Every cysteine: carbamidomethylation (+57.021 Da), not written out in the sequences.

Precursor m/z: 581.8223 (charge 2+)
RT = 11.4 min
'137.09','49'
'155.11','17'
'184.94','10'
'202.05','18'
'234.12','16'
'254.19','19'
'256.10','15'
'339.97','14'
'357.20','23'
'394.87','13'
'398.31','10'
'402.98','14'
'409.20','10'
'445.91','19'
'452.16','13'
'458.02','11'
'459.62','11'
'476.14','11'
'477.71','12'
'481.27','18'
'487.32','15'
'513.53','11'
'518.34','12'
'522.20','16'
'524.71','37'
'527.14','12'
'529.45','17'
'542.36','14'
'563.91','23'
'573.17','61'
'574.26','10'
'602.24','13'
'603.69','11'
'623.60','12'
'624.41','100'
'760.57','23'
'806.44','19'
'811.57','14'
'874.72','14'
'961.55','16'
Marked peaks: 155.11 y1, 256.10 y2, 357.20 y3, 624.41 y6, 760.57 y7, 961.55 y9, 481.27 y9++, 524.71 y10++, 202.05 b2, 806.44 b8, 137.09 y1-H2O, 522.20 b5-NH3, 573.17 precursor-H2O++
Shortlist:
1. NSSNK[+8.0142]PAVTTK[+8.0142]	0.99
Elemental formula: C35[13C]12H83N11[15N]4O18; Theoretical neutral mass: 1161.6324 Da; Precursor error: -2.1 ppm; Intensity explained: 53%; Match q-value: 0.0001; Protein: Nucleolar and coiled-body phosphoprotein 1 (NOLC1, Q14978); Observed mass: 1161.630 Da

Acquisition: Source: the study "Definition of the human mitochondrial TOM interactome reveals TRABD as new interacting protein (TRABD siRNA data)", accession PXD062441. The specimen is from Homo sapiens. SILAC-labelled HEK293 Flp-In T-REx cells, siRNA knockdown for 72 h, equal lysate amounts mixed, urea lysis, reduction/alkylation, tryptic in-solution digestion; Vanquish Neo UHPLC coupled to Orbitrap Ascend Tribrid. Sample details: strain: HEK293 Flp-In T-REx; material: whole cell lysate; medium: SILAC DMEM high glucose with 10% dialyzed FBS; time: 72 h after siRNA transfection; silac mix: TRABD siRNA versus non-targeting siRNA. Peptides were produced with trypsin as the protease. Tandem mass spectra were obtained on Orbitrap Ascend by means of HCD fragmentation. Fragments were measured at unit resolution, so match them within 0.5 m/z.